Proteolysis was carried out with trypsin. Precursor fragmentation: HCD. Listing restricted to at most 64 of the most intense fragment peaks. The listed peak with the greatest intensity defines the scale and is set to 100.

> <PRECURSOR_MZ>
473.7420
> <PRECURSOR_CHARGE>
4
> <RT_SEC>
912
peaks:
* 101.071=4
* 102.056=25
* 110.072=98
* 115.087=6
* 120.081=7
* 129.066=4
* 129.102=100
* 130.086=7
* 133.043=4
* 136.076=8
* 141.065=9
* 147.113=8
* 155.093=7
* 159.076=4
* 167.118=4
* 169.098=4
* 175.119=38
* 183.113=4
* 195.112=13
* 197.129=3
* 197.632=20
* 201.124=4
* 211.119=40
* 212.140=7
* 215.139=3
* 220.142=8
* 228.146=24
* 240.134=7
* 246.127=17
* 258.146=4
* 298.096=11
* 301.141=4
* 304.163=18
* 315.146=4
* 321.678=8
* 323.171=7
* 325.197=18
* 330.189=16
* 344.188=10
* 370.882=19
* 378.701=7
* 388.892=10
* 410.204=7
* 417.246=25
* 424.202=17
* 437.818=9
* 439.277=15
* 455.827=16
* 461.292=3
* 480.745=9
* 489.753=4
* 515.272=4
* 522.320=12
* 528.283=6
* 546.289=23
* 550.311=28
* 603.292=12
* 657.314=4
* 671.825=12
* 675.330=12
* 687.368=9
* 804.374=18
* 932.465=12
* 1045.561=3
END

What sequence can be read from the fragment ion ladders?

For precursor m/z 473.7420 and charge 4+: neutral mass 1890.939 Da.

The y series goes from the C-terminus, and its starting value is water plus a proton (19.018):
y1 175.119: +156.101 = R
y2 304.163: +129.044 = E
y3 417.246: +113.083 = L/I
y4 546.289: +129.043 = E
y5 675.330: +129.041 = E
y6 804.374: +129.044 = E
y7 932.465: +128.091 = K
y8 1045.561: +113.096 = L/I
Taking the last y ion from MH+ leaves 846.39 = residues not identified by this step

b ladder, starting at 1.007 for a proton, read from the N-terminus:
b2 228.146: +227.139 = possibly A + R, or L/I + N, or Q + V
b3 325.197: +97.051 = P
b5 550.311: +225.114 = possibly P + Q
b6 687.368: +137.057 = H

Given the precursor mass, the b ion at 687.368 and the y ion at 1045.561 break bonds that are 160.02 apart: C(+57.02)

These steps get as far as (227.139 Da)P(225.114 Da)HC(+57.02)LKEEELER, leaving the gaps open. I and L are not distinguished.

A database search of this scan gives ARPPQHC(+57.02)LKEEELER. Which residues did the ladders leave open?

The gap of 227.139 is AR, calculated 227.138.
The gap of 225.114 is PQ, calculated 225.111.
Total: 1890.937 Da calculated, 1890.939 Da from the precursor.

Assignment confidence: very strong, 99%
What each peak is: y1 +R (175.12), y2 +E (304.16), y3 +L (417.25), y4 +E (546.29), y5 +E (675.33), y6 +E (804.37), y7 +K (932.47), y8 +L (1045.56), y9^2 +C(+57.02) (603.29), y10^2 +H (671.83), b2 +AR (228.15), b3 +P (325.20), b5 +PQ (550.31), b6 +H (687.37), b6^2 (344.19), b7^2 +C(+57.02) (424.20), b8^2 +L (480.75), y4-18 (528.28), y5-18 (657.31), b2-17 (211.12), int. PP-28 (167.12), int. PP (195.11), int. KE-18 (240.13), int. KE (258.15), int. HC(+57.02) (298.10), int. PPQ (323.17), imm Q (101.07), imm E (102.06), imm H (110.07), imm C(cam) (133.04)